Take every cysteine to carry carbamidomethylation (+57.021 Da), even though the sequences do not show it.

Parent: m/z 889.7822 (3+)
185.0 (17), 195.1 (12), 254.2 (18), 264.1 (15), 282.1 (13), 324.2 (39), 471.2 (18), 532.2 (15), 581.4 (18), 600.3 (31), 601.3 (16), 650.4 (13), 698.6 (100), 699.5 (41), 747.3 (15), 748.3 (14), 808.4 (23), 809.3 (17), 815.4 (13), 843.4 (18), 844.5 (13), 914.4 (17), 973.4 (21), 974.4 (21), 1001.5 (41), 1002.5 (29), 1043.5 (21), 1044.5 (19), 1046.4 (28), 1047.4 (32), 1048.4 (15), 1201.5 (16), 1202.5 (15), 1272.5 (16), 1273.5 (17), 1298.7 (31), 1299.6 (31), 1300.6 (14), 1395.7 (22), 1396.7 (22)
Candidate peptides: no reliable match
Precursor neutral mass: 2666.325 Da

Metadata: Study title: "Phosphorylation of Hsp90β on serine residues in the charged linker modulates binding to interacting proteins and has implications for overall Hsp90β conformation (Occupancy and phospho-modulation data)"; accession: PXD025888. Biological source: Homo sapiens. Mass spectrometer: Orbitrap Fusion. Expect fragment mass errors of up to 0.5 m/z.